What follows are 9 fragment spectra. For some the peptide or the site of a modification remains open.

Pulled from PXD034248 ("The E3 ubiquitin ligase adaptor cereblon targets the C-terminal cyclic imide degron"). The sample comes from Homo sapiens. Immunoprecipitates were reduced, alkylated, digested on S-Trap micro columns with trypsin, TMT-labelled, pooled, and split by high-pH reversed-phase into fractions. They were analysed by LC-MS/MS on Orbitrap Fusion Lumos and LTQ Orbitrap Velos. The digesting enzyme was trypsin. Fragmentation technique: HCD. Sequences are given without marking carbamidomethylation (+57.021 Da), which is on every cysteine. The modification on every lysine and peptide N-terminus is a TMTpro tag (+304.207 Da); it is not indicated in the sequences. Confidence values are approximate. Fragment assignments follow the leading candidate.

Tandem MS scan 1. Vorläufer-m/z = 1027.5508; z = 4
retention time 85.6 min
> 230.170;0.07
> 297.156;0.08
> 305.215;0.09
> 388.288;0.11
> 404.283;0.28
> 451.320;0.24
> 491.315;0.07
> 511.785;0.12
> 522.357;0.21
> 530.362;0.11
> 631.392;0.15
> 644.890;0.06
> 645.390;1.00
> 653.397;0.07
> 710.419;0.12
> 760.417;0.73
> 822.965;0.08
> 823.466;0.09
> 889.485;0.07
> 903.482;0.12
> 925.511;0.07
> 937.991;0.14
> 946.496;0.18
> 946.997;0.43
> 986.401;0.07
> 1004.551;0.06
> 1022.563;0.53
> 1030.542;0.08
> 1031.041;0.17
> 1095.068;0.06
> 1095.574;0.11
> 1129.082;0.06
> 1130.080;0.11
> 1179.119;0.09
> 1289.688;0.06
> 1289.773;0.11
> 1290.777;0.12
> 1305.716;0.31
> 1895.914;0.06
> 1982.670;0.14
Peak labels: 451.320 is y1 +K | 522.357 is y2 +A | 653.397 is y3 +M | 710.419 is y4 +G | 925.511 is y6 +TN | 1022.563 is y7 +P | 511.785 is y7²⁺ | 1305.716 is y10 +PSV | 404.283 is b1 +V | 491.315 is b2 +S | 645.390 is b4 +GP | 760.417 is b5 +D | 1289.773 is b7 +PK | 822.965 is b11²⁺ | 946.496 is b13²⁺ +CS | 1030.542 is b15²⁺ +PA | 1004.551 is y7-H2O | 937.991 is b13-NH3²⁺ | 1129.082 is b17-H2O²⁺ | 297.156 is internal PAQ | 530.362 is internal PK | 305.215 is tag ion | 823.466 is b11²⁺ M+1 | 1031.041 is b15²⁺ M+1 | 1290.777 is b7 M+1
Peptide: VSGPDPKPGSNCSPAQSVLSEVPSVPTNGMAK, good, 90%
Elemental formula: C158[13C]21H295N41[15N]6O57S2
Theoretical neutral mass: 4106.1598 Da
Explained intensity: 75%

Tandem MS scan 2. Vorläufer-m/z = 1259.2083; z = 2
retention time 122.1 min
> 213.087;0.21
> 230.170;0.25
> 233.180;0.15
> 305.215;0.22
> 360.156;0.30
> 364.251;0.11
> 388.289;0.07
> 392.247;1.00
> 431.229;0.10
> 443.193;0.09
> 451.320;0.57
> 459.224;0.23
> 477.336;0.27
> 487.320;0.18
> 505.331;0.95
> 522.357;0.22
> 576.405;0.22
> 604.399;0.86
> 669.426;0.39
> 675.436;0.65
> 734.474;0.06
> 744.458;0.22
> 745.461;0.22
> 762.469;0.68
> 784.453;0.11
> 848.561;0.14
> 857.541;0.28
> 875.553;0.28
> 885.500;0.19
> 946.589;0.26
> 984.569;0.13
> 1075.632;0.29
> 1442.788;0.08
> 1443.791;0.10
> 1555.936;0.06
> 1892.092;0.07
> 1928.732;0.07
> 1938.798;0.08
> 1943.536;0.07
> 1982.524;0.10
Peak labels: 451.320 is y1 +K | 522.357 is y2 +A | 669.426 is y3 +F | 784.453 is y4 +D | 885.500 is y5 +T | 984.569 is y6 +V | 1442.788 is y10 | 392.247 is b1 +S | 505.331 is b2 +L | 604.399 is b3 +V | 675.436 is b4 +A | 762.469 is b5 +S | 875.553 is b6 +L | 946.589 is b7 +A | 1075.632 is b8 +E | 487.320 is b2-H2O | 744.458 is b5-H2O | 857.541 is b6-H2O | 364.251 is a1 | 477.336 is a2 | 576.405 is a3 | 734.474 is a5 | 213.087 is internal PD | 360.156 is internal PDF | 459.224 is internal PDFV | 305.215 is tag ion | 1443.791 is y10 M+1
Peptide: SLVASLAEPDFVVTDFAK, firm, 99%
Elemental formula: C104[13C]14H187N21[15N]4O34
Theoretical neutral mass: 2516.4023 Da
Explained intensity: 86%

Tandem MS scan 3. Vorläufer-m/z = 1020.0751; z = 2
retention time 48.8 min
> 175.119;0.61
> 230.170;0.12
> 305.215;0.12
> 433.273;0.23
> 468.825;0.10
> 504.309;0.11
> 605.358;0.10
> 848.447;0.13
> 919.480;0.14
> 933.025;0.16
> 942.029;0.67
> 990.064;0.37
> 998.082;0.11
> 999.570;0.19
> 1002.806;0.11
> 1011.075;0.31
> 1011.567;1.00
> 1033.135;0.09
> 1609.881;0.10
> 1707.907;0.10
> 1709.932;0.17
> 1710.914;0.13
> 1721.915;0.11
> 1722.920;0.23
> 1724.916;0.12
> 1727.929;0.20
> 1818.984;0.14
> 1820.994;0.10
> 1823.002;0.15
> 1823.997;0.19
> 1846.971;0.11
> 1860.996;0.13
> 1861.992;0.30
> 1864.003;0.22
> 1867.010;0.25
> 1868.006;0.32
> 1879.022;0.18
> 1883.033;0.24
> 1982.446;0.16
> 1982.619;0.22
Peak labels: 175.119 is y1 +R | 433.273 is b1 +Q | 504.309 is b2 +A | 605.358 is b3 +T | 848.447 is b5 +EN | 919.480 is b6 +A | 1609.881 is b9 +KEE | 933.025 is b11²⁺ +VR | 1011.075 is precursor-H2O²⁺ | 1011.567 is precursor-NH3²⁺ | 305.215 is tag ion
Peptide: QATENAKEEVRR, firm, 99%
Elemental formula: C73[13C]14H149N23[15N]4O28
Theoretical neutral mass: 2038.1416 Da
Explained intensity: 35%

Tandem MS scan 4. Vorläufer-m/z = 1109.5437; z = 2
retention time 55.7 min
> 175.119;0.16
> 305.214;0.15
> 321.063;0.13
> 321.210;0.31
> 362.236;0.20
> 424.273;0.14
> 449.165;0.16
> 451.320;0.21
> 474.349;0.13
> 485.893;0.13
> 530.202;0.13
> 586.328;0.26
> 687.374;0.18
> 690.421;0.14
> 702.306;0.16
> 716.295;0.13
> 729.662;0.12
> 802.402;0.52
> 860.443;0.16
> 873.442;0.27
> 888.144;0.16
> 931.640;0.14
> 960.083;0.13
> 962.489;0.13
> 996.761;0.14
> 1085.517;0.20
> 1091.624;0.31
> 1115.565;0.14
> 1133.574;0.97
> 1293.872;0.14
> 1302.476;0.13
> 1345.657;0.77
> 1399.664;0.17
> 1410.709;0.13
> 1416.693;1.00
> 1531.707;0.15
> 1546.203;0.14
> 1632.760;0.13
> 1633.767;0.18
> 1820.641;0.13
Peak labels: 175.119 is y1 +R | 860.443 is y7 | 1133.574 is y10 +TAT | 1345.657 is y12 +PD | 1416.693 is y13 +A | 1531.707 is y14 +D | 1632.760 is y15 +T | 362.236 is b1 +G | 586.328 is b3 +SH | 687.374 is b4 +T | 802.402 is b5 +D | 873.442 is b6 +A | 1085.517 is b8 +PD | 1115.565 is y10-H2O | 1399.664 is y13-NH3 | 305.214 is tag ion | 1633.767 is y15 M+1
Peptide: GSHTDAPDTATGNCLLQR, good, 90%
Elemental formula: C84[13C]7H149N27[15N]2O33S
Theoretical neutral mass: 2217.0769 Da
Explained intensity: 61%

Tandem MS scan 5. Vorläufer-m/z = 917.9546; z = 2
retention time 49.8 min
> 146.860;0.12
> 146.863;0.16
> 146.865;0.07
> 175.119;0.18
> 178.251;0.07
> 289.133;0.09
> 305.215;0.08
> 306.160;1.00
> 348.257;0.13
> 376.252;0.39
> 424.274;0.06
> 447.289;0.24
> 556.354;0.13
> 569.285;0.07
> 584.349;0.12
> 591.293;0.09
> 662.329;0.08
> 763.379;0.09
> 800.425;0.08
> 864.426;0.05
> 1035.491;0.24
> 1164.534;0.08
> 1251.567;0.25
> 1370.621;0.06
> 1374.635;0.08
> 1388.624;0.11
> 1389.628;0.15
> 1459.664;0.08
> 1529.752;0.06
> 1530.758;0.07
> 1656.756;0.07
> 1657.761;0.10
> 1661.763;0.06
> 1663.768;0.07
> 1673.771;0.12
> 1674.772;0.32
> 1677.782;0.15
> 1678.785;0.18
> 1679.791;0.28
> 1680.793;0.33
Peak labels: 175.119 is y1 +R | 306.160 is y2 +M | 591.293 is y5 +GLD | 662.329 is y6 +A | 763.379 is y7 +T | 864.426 is y8 +T | 1035.491 is y10 +GN | 1164.534 is y11 +E | 1251.567 is y12 +S | 1388.624 is y13 +H | 1459.664 is y14 +A | 376.252 is b1 +A | 447.289 is b2 +A | 584.349 is b3 +H | 800.425 is b5 +SE | 1529.752 is b13 | 289.133 is y2-NH3 | 1370.621 is y13-H2O | 348.257 is a1 | 556.354 is a3 | 305.215 is tag ion | 1389.628 is y13 M+1 | 1530.758 is b13 M+1
Peptide: AAHSEGNTTAGLDMR, firm, 99%
Elemental formula: C68[13C]7H124N22[15N]2O27S
Theoretical neutral mass: 1833.8964 Da
Explained intensity: 63%

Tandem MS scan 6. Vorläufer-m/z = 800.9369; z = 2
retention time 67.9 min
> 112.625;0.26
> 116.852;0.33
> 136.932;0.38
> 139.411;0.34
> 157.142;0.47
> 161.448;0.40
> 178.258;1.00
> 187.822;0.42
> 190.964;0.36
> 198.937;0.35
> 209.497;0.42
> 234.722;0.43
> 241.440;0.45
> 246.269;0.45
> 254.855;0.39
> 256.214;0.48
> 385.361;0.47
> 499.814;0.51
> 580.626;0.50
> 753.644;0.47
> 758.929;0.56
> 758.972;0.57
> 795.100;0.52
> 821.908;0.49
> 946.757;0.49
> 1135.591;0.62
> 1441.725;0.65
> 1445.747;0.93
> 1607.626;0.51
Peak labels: no ion series assigned
Peptide: unassigned

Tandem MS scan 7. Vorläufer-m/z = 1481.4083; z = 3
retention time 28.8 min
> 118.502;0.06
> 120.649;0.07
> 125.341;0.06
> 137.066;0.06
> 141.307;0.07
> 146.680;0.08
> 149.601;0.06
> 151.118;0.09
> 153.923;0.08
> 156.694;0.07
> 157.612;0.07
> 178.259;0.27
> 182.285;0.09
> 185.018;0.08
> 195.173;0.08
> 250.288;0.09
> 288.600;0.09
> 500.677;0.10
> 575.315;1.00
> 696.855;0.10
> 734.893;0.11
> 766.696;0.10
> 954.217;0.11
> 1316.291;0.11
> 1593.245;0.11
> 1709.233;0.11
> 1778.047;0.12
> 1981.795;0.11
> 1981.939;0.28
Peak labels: no ion series assigned
Peptide: not identified

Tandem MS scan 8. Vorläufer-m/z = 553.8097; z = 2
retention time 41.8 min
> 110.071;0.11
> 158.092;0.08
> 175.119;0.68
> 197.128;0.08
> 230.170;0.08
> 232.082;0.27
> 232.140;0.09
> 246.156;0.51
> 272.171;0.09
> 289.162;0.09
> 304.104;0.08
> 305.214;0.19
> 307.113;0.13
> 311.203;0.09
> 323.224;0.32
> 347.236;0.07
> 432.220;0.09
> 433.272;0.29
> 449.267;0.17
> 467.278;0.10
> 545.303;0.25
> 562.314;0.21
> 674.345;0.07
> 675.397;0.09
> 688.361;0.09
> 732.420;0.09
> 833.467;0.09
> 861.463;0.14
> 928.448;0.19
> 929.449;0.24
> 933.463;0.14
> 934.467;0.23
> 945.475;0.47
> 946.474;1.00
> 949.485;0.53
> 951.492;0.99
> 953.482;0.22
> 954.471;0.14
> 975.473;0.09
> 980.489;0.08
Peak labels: 175.119 is y1 +R | 246.156 is y2 +A | 432.220 is y4 +GE | 545.303 is y5 +L | 674.345 is y6 +E | 433.272 is b1 +Q | 562.314 is b2 +E | 675.397 is b3 +L | 732.420 is b4 +G | 861.463 is b5 +E | 158.092 is y1-NH3 | 833.467 is a5 | 305.214 is tag ion
Peptide: QELGEAR, good, 90%
Elemental formula: C40[13C]7H80N12[15N]2O16
Theoretical neutral mass: 1105.6052 Da
Explained intensity: 31%

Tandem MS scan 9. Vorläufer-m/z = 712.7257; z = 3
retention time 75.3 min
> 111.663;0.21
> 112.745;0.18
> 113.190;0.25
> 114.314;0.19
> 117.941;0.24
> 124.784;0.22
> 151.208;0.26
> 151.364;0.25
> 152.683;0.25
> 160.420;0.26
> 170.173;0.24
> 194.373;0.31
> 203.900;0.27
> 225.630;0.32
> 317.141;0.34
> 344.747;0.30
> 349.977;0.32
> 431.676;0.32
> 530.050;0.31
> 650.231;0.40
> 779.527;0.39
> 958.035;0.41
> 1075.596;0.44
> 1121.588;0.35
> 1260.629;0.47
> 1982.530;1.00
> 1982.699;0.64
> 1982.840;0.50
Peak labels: no ion series assigned
Peptide: unknown